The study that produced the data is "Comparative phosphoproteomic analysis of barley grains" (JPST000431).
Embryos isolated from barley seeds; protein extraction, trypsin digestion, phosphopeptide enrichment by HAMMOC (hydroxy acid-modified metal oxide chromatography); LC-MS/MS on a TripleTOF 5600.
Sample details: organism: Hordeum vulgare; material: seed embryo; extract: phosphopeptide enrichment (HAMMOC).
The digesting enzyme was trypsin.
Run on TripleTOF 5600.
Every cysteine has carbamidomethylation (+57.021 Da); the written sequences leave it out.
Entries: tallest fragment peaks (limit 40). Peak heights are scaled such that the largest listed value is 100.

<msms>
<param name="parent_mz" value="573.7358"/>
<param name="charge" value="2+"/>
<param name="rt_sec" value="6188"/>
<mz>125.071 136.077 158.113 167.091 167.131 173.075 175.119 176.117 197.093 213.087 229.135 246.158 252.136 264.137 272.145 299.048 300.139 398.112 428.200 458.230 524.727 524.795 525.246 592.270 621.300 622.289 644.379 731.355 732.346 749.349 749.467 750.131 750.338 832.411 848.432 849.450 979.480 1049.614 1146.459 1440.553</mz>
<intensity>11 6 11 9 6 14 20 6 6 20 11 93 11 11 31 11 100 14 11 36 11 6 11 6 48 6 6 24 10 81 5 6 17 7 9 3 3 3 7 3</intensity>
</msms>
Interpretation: S[Phospho]MVQYPDAR (0.99)
Mods: phosphorylation on S1; Formula: C45H72N13O18PS; Calculated monoisotopic mass: 1145.4577 Da; Mass error: -0.5 ppm; Share of listed intensity explained: 67%; Bonds covered: 7 of 8; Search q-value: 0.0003; Residues whose order the peaks leave open: P6-D7
Peaks accounted for: {"175.12": "y1", "246.16": "y2", "458.23": "y4", "621.30": "y5", "749.35": "y6", "848.43": "y7", "979.48": "y8", "299.05": "b2", "398.11": "b3", "731.36": "y6-H2O", "300.14": "b3-H3PO4", "428.20": "b4-H3PO4", "213.09": "internal PD", "136.08": "imm. Y"}